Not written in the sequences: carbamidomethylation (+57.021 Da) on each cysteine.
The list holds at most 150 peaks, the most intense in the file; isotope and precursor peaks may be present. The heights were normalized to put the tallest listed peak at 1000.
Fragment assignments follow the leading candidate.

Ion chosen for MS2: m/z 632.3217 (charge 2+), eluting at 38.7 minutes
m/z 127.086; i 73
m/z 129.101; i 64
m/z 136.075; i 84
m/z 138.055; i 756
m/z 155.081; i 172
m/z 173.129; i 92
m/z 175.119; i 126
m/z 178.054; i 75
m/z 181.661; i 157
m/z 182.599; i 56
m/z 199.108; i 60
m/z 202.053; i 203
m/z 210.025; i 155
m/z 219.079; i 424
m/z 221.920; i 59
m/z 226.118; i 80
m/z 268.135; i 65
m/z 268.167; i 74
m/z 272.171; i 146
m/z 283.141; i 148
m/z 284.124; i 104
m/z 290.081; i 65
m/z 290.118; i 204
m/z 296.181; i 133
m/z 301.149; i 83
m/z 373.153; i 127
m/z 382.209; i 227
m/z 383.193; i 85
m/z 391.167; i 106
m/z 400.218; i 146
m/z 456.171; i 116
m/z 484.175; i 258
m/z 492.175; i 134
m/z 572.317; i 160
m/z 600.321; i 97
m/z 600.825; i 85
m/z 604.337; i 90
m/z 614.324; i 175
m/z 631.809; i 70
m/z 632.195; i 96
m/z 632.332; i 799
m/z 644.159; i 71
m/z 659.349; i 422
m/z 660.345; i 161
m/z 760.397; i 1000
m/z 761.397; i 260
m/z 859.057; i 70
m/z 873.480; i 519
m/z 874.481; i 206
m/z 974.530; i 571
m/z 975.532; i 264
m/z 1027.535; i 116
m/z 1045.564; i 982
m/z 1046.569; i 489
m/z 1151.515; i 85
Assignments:
y1+ +R: 175.119
y2+ +P: 272.171
y5+ +AQT: 572.317
y6+ +S: 659.349
y7+ +T: 760.397
y8+ +L: 873.480
y9+ +T: 974.530
y10+ +A: 1045.564
b2+ +AM(+15.99): 219.079
b3+ +A: 290.118
b4+ +T: 391.167
b2-CH4SO+: 155.081
b3-CH4SO+: 226.118
b4-H2O+: 373.153
parent-CH4SO++: 600.321
internal TP: 199.108
internal AQT-H2O: 283.141
internal AQT: 301.149
parent-CH4SO++ isotope: 600.825
y7+ isotope: 761.397
y8+ isotope: 874.481
y9+ isotope: 975.532
y10+ isotope: 1046.569
Peptide call: AM(+15.99)ATLTSAQTPR
Match probability: 99%
Modified residues: oxidation on M2
Elemental formula: C51H90N16O19S
Monoisotopic mass: 1262.6289 Da
Precursor mass error: -0.0 ppm
Matched intensity: 58%
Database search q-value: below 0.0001
From protein: Conserved protein (Rv0825c, O53836)
Position in protein: 80-91
Precursor neutral mass: 1262.629 Da
Stretches of unproven order: A1-M2, A8-T10

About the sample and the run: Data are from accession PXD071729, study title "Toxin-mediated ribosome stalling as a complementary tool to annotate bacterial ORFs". The sample derives from Mycobacterium tuberculosis H37Rv. Digested with trypsin. Mass spectrometer: Orbitrap Eclipse.